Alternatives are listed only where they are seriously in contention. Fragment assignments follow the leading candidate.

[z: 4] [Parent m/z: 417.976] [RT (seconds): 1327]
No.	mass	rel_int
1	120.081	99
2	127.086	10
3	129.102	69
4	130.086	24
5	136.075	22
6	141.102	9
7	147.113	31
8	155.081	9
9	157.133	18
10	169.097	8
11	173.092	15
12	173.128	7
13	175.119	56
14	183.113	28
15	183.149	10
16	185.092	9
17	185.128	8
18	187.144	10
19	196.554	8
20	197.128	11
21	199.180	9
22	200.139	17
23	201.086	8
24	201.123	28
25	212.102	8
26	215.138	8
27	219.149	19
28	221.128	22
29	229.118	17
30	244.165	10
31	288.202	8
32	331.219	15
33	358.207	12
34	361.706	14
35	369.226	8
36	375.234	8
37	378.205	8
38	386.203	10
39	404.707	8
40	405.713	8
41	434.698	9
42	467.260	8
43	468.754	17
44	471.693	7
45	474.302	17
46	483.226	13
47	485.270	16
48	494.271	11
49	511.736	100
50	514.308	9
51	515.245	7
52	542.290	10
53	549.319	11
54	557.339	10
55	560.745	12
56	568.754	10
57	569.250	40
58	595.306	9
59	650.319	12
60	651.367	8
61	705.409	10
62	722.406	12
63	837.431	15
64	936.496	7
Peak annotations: b3-H2O++ at 120.081, y1-H2O at 129.102, y1-NH3 at 130.086, y1 at 147.113, b2-NH3 at 183.113, b4-NH3++ at 185.092, b2 at 200.139, y3 at 358.207, y6++ at 361.706, b4 at 386.203, b5-H2O at 467.260, y8++ at 468.754, b5 at 485.270, y4 at 514.308, y9++ at 542.290, y5 at 651.367, y6 at 722.406, y7 at 837.431, y8 at 936.496
Likeliest peptide: KAGEVTFVDAHRPNK, probability 99%
Theoretical neutral mass: 1667.8744 Da
Bond coverage: 11 of 14
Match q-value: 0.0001
Order not shown by the fragments: K1-A2, G3-E4, P13-N14

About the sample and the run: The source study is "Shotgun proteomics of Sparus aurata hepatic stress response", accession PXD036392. Sample: Sparus aurata. Sample details: material: liver; trial: overcrowding; time: 54 days. The sample was digested using trypsin. MS used: Q Exactive.